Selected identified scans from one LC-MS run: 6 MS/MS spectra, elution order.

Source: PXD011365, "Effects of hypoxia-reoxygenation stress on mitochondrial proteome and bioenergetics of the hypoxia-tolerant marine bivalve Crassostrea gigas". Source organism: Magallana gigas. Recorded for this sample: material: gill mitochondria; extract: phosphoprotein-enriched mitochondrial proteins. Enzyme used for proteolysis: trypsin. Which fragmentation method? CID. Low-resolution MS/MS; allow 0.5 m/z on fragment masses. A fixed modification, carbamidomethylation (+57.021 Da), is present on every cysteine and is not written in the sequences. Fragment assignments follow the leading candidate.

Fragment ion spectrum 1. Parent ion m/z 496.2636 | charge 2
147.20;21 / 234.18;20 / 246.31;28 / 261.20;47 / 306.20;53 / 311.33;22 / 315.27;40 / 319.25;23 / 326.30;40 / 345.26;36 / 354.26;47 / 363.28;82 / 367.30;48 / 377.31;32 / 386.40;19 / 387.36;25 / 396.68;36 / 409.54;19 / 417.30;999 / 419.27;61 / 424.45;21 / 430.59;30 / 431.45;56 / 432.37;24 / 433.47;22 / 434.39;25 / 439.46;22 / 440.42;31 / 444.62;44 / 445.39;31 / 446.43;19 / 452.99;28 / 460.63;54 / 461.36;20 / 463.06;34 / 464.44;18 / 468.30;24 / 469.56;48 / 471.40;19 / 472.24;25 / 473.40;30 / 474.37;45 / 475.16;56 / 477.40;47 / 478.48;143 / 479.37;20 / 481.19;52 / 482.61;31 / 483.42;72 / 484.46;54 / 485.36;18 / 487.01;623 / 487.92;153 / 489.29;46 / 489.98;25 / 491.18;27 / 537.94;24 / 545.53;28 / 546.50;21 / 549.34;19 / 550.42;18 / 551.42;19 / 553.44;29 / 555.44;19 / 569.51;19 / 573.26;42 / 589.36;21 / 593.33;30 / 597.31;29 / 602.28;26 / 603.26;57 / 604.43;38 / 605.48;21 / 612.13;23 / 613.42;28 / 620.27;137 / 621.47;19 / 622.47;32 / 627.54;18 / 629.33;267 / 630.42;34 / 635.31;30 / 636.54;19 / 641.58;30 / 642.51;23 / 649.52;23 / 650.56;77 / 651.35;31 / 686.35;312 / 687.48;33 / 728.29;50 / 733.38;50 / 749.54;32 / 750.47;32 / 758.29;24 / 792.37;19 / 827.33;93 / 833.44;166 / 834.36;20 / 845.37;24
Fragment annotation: {"y8++": 417.30, "precursor-H2O++": 487.01, "y7": 686.35, "y6": 629.33, "y8": 833.44, "b9-H2O": 827.33, "b4": 363.28, "y4": 419.27, "b3": 306.20, "b6": 573.26, "y7 isotope": 687.48, "b9": 845.37, "y1": 147.20, "y8 isotope": 834.36}
Call: SAFGPLGQSK
ID confidence: 99%
Alternative assignments: n/a
Chemical formula: C44H70N12O14; Theoretical neutral mass: 990.5134 Da; Error: -0.8 ppm; Backbone bonds with an ion: 5 of 9; Stretches of unproven order: S1-A2, P5-L6, G7-S9

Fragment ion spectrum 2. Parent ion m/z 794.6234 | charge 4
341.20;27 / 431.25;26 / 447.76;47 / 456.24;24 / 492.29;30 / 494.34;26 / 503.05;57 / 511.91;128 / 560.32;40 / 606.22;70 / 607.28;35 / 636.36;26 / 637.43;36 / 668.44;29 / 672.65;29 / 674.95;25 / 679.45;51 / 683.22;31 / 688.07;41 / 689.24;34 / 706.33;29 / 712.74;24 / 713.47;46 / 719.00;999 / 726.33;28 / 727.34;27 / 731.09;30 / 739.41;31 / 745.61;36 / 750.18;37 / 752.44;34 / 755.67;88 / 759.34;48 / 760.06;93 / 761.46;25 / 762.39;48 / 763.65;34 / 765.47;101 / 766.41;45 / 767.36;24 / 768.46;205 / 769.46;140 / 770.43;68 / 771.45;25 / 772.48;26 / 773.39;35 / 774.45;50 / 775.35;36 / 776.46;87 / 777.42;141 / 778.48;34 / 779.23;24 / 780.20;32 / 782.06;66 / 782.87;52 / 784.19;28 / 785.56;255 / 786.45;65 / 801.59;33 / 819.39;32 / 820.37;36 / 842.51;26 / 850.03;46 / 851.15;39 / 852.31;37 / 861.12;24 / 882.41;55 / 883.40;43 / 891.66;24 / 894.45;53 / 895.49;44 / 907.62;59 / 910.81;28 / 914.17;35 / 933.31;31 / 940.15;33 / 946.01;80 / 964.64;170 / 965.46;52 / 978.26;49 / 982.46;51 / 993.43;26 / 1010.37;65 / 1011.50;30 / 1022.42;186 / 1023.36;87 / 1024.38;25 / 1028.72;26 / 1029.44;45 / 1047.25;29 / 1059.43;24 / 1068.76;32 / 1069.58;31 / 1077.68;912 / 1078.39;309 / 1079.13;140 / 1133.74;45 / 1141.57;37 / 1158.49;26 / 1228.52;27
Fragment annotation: {"y18+++": 719.00, "y18++": 1077.68, "b20+++": 785.56, "y13++": 768.46, "b9": 1022.42, "y16++": 964.64, "b9++": 511.91, "b7": 765.47, "b9 isotope": 1023.36, "y24+++": 946.01, "b8": 894.45, "b7 isotope": 766.41, "b3": 341.20, "b6": 636.36}
Call: KPDPPTEEQPENDYAEVERENIYEGVK
ID confidence: 99%
Alternative assignments: n/a
Chemical formula: C137H207N35O52; Theoretical neutral mass: 3174.4629 Da; Error: +0.5 ppm; Backbone bonds with an ion: 8 of 26; Protein: Uncharacterized protein (CGI_10014339, K1R2W8); Species: Magallana gigas; Stretches of unproven order: K1-D3, P4-T6, P10-E11, N12-Y14, A15-E20, N21-K27

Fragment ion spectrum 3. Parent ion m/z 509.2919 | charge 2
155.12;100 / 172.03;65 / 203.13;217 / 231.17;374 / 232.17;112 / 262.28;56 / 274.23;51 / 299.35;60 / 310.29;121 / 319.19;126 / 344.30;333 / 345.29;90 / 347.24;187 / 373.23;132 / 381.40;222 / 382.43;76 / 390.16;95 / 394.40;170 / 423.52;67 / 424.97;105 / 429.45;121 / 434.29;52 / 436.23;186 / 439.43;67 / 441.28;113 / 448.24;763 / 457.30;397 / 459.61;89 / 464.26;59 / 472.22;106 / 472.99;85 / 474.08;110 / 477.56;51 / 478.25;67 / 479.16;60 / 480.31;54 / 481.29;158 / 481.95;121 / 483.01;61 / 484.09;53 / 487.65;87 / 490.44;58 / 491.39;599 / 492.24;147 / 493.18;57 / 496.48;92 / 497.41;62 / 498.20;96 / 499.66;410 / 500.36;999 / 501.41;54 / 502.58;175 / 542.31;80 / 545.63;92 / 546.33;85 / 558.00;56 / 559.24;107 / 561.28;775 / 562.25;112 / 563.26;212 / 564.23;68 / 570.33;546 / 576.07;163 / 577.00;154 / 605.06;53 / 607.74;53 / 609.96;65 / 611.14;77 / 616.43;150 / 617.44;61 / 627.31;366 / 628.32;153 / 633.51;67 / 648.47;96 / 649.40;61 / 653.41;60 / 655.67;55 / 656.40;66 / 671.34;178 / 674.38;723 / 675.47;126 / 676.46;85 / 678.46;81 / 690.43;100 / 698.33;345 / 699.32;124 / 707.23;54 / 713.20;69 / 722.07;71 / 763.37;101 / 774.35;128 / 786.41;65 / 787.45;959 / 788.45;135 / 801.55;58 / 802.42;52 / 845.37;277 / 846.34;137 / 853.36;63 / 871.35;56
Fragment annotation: {"precursor-H2O++": 500.36, "y7": 787.45, "y5": 561.28, "y4": 448.24, "y6": 674.38, "b5": 570.33, "b4": 457.30, "b2": 231.17, "b3": 344.30, "a2": 203.13, "y3": 347.24, "b6": 671.34, "y7++": 394.40, "y7 isotope": 788.45, "y6 isotope": 675.47, "y2": 232.17, "y5 isotope": 562.25, "y6-H2O": 656.40, "b7": 786.41, "b6-H2O": 653.41}
Call: VMLLLTDGR
ID confidence: 99%
Alternative assignments: n/a
Chemical formula: C44H80N12O13S; Theoretical neutral mass: 1016.5689 Da; Error: +0.4 ppm; Backbone bonds with an ion: 6 of 8; Protein: Fibropellin-3 (CGI_10027000, K1RQ18); Species: Magallana gigas; Stretches of unproven order: V1-M2, G8-R9

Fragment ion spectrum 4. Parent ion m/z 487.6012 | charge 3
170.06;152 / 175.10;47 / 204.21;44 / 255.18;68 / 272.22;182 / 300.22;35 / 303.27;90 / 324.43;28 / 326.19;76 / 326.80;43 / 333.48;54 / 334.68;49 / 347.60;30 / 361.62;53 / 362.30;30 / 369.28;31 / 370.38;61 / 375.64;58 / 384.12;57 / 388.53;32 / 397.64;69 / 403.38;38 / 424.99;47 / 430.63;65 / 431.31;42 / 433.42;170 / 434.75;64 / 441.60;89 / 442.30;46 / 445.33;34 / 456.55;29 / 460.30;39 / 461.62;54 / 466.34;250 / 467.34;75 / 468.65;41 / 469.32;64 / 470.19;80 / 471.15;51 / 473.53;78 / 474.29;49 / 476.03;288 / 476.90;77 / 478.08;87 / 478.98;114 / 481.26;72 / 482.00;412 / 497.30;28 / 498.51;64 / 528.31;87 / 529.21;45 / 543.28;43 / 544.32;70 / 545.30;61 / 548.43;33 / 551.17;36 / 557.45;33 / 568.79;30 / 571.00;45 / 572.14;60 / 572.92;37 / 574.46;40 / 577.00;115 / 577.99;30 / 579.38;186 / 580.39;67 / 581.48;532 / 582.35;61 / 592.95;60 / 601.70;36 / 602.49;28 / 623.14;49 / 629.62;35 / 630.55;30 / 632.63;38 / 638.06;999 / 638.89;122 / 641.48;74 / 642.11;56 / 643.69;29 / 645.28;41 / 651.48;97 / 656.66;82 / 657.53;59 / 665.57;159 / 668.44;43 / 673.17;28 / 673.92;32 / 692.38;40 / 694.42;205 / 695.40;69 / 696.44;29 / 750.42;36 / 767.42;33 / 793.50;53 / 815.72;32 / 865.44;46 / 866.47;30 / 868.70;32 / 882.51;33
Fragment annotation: {"y11++": 638.06, "y10++": 581.48, "precursor-H2O+++": 482.00, "y4": 466.34, "y6": 694.42, "y5": 579.38, "a2": 272.22, "b5-NH3": 651.48, "y3": 303.27, "b7++": 441.60, "y4 isotope": 467.34, "y6 isotope": 695.40, "y5 isotope": 580.39, "y7": 793.50, "y2": 204.21, "b5": 668.44, "b2": 300.22, "b7": 882.51, "b6": 767.42}
Call: WIRPDVDLYVGK
ID confidence: 99%
Alternative assignments: n/a
Chemical formula: C69H105N17O18; Theoretical neutral mass: 1459.7823 Da; Error: -0.4 ppm; Backbone bonds with an ion: 8 of 11; Stretches of unproven order: R3-D5, G11-K12

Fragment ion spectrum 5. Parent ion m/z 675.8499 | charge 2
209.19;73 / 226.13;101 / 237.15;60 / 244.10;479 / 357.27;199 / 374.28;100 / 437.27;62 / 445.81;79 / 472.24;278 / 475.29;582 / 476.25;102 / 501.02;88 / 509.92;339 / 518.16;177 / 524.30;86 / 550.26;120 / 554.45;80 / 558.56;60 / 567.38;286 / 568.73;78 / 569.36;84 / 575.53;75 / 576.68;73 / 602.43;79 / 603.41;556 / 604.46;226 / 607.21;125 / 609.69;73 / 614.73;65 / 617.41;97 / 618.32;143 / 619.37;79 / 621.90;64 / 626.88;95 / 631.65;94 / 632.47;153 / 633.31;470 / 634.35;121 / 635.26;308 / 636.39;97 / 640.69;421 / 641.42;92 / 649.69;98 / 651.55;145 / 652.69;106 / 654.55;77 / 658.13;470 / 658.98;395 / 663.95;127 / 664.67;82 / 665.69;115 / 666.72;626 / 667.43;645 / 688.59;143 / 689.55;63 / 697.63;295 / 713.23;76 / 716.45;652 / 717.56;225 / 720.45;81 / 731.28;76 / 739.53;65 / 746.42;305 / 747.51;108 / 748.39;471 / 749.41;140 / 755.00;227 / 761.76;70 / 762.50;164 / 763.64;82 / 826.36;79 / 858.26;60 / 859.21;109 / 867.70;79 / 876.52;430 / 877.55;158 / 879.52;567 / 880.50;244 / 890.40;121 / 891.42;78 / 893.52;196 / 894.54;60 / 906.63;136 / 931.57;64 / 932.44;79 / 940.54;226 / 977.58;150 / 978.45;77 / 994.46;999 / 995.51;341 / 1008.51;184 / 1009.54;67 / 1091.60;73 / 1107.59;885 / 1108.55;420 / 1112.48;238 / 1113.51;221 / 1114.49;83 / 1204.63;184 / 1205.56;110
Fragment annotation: {"y8": 994.46, "y9": 1107.59, "y6": 716.45, "precursor-H2O++": 666.72, "y4": 475.29, "y7": 879.52, "y5": 603.41, "b2": 244.10, "b6": 748.39, "b7": 876.52, "y9 isotope": 1108.55, "y8 isotope": 995.51, "b5": 635.26, "b4": 472.24, "y7 isotope": 880.50, "y5 isotope": 604.46, "y6 isotope": 717.56, "b3 or y3-NH3": 357.27, "b10": 1204.63, "b7 isotope": 877.55, "b8 or y8-NH3": 977.58, "y10++ or b5-NH3": 618.32, "b6 isotope": 749.41, "b10 isotope": 1205.56, "y4 isotope": 476.25, "b2-H2O": 226.13, "y3": 374.28, "b5 isotope": 636.39, "y9++": 554.45, "b6-NH3": 731.28, "b9": 1091.60}
Call: DQLDYLQTNLK
ID confidence: 99%
Alternative assignments: n/a
Chemical formula: C59H95N15O21; Theoretical neutral mass: 1349.6827 Da; Error: +1.9 ppm; Backbone bonds with an ion: 9 of 10; Protein: Tetraspanin (CGI_10021703, K1R9V5); Species: Magallana gigas; Stretches of unproven order: D1-Q2

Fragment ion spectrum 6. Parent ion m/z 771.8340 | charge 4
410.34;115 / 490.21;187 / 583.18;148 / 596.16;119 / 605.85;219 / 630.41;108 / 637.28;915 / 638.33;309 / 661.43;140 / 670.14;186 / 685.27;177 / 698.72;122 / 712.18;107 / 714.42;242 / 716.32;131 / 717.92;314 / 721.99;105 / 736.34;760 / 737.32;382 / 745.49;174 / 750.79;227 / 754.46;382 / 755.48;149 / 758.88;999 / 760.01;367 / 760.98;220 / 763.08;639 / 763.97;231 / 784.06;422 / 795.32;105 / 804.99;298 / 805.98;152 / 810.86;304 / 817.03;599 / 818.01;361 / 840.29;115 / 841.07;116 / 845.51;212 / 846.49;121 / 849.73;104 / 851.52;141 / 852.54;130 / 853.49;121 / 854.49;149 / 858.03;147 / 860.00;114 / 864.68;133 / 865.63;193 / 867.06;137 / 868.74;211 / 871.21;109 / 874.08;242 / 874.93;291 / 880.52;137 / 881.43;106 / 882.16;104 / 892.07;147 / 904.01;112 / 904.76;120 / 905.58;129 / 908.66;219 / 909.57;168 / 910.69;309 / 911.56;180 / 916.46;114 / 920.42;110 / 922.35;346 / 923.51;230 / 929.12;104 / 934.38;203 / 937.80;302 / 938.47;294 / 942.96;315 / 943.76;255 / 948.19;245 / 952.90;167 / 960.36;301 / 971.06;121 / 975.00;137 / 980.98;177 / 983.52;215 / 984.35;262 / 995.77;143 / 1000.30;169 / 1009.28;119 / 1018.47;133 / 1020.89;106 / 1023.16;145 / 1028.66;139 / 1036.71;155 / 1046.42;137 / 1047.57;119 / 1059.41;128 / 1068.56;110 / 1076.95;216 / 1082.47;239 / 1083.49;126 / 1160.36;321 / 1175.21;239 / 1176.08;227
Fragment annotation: {"y5": 637.28, "y6": 736.34, "b7": 763.08, "y6 isotope": 737.32, "y7": 922.35, "y5 isotope": 638.33, "b17++": 937.80, "b16++": 874.08, "b20++": 1175.21, "b7 isotope": 763.97, "y7 isotope": 923.51, "y16++": 983.52, "y4": 490.21}
Call: EQTSSTEGLWATCHGTQCQWVFDNNK
ID confidence: 99%
Alternative assignments: n/a
Chemical formula: C130H190N38O46S2; Theoretical neutral mass: 3083.3138 Da; Error: -2.2 ppm; Backbone bonds with an ion: 8 of 25; Protein: Uncharacterized protein (CGI_10012109, K1PQ20); Species: Magallana gigas; Stretches of unproven order: E1-E7, G8-W10, A11-T16, C18-Q19, D23-K26